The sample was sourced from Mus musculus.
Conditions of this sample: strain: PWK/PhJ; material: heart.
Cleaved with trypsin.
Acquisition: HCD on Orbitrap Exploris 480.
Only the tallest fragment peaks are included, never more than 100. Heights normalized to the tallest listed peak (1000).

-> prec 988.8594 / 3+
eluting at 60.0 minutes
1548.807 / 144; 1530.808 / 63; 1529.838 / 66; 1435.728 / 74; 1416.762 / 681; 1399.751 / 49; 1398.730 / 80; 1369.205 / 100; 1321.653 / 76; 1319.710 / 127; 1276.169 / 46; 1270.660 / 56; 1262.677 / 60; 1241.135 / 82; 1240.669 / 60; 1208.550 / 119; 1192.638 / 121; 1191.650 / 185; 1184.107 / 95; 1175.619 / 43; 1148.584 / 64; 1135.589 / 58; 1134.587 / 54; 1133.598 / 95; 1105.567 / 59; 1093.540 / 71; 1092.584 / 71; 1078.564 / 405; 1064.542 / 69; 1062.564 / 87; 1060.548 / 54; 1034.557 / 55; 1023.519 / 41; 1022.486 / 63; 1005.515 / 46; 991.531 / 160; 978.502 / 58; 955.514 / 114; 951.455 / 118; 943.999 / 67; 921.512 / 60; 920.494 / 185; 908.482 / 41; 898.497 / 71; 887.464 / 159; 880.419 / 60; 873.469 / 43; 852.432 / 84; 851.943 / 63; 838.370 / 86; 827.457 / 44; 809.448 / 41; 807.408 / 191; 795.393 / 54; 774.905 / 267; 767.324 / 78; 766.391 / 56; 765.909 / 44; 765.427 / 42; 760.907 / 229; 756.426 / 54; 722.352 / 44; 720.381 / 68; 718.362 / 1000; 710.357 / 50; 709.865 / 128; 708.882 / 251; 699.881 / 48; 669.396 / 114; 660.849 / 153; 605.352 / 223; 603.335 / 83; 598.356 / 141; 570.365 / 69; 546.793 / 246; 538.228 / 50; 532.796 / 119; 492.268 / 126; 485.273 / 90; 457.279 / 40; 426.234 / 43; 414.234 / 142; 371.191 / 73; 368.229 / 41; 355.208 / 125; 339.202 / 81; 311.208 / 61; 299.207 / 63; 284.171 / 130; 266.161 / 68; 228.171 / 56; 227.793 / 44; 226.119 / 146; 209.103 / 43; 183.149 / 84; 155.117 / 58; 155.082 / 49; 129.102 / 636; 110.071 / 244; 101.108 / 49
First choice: KVADALASAAGHLDDLPGALSALSDLHAHK
Posterior probability: 0.99
PTMs: none; Formula: C129H210N38O42; Monoisotopic mass: 2963.5465 Da; Precursor mass error: +3.3 ppm; Share of listed intensity explained: 76%; Bond coverage: 27 of 29; Taxon: Mus musculus; Observed mass: 2963.556 Da; Order not fixed by the main ion series: K1-V2, H29-K30
Fragment ions: 284.171 y2+ +HK, 355.208 y3+ +A, 492.268 y4+ +H, 605.352 y5+ +L, 720.381 y6+ +D, 807.408 y7+ +S, 920.494 y8+ +L, 991.531 y9+ +A, 1078.564 y10+ +S, 1191.650 y11+ +L, 1262.677 y12+ +A, 1319.710 y13+ +G, 1416.762 y14+ +P, 708.882 y14++, 1529.838 y15+ +L, 765.427 y15++, 1005.515 y19++, 1148.584 y23++, 1184.107 y24++ +A, 1276.169 y26++ +AL, 1369.205 y28++ +AD, 228.171 b2+ +KV, 299.207 b3+ +A, 414.234 b4+ +D, 485.273 b5+ +A, 598.356 b6+ +L, 669.396 b7+ +A, 756.426 b8+ +S, 827.457 b9+ +A, 898.497 b10+ +A, 955.514 b11+ +G, 1092.584 b12+ +H, 546.793 b12++, 603.335 b13++ +L, 660.849 b14++ +D, 1435.728 b15+ +D, 718.362 b15++, 1548.807 b16+ +L, 774.905 b16++, 851.943 b18++ +PG, 887.464 b19++ +A, 943.999 b20++ +L, 129.102 y1-H2O+, 266.161 y2-H2O+, 1060.548 y10-H2O+, 1398.730 y14-H2O+, 1399.751 y14-NH3+, 699.881 y14-H2O++, 809.448 b9-H2O+, 1530.808 b16-H2O+, 765.909 b16-H2O++, 766.391 b16-NH3++, 978.502 b21-H2O++, 101.108 a1+, 457.279 a5+, 570.365 a6+, 155.082 int. PG, 209.103 int. HA, 226.119 int. PGA, 339.202 int. LPGA, 371.191 int. ADAL, 426.234 int. PGALS, 110.071 immonium H